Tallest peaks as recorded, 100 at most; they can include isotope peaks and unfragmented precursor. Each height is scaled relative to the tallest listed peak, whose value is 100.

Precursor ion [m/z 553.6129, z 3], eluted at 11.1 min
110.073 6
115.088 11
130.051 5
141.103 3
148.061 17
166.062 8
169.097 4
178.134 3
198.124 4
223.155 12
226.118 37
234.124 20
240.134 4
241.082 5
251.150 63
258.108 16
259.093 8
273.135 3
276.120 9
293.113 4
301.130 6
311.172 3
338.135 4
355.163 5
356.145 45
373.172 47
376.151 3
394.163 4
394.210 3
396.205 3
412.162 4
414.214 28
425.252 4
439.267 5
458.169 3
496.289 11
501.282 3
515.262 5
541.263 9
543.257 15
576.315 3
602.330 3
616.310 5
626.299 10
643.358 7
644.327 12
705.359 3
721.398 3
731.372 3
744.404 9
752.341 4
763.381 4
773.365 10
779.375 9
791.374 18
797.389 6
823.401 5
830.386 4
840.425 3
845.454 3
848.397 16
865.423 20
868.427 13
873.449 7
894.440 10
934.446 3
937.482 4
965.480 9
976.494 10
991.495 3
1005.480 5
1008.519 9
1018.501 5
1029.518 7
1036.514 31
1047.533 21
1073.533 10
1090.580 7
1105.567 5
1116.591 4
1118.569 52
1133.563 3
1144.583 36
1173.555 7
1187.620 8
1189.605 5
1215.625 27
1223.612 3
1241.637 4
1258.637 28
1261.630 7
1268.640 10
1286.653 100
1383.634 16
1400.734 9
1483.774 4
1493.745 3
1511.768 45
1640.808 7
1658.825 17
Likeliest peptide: LHYETFGKAAPAPQE, probability 0.99
Modified residues: none | Explained intensity: 63% | Bond coverage: 13 of 14 | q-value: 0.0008 | Source protein: Intercellular adhesion molecule 2 (ICAM2, P13598) | Position in protein: 156-170 | Species: Homo sapiens
Interpreted peaks:
ion	m/z
y1	148.061
y2	276.120
y3	373.172
y5	541.263
y14^2+	773.365
b2	251.150
b3	414.214
b4	543.257
b6	791.374
b7	848.397
b8	976.494
b9	1047.533
b10	1118.569
b11	1215.625
b12	1286.653
b14	1511.768
y1-H2O	130.051
y2-H2O	258.108
y2-NH3	259.093
y3-H2O	355.163
y3-NH3	356.145
b3-H2O	396.205
b5-H2O	626.299
b7-H2O	830.386
b9-H2O	1029.518
b9-H2O^2+	515.262
b12-H2O	1268.640
b14-H2O	1493.745
a2	223.155
a6	763.381
a11	1187.620
a14	1483.774
precursor	1658.825
internal-AP-CO	141.103
internal-AP	169.097
internal-PQ-CO	198.124
internal-PQ	226.118
internal-AAP	240.134
internal-HY-CO	273.135
internal-YE	293.113
internal-HY	301.130
internal-AAPA	311.172
internal-YET-H2O	376.151
internal-YET	394.163
internal-PAPQ	394.210
immonium H	110.073

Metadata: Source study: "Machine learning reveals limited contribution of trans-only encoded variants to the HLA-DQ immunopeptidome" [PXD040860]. organism=Homo sapiens. Conditions of this sample: run type: fraction series; strain: IHW09090; material: HLA-homozygous B lymphoblastoid cells; medium: RPMI with 15% fetal bovine serum and sodium pyruvate; extract: HLA-DQ-bound peptides (SPVL3 antibody affinity eluate); fraction: RP-HPLC fraction 18. Digestion protocol: none (no protease). Measurements were performed with TripleTOF 5600 as the instrument.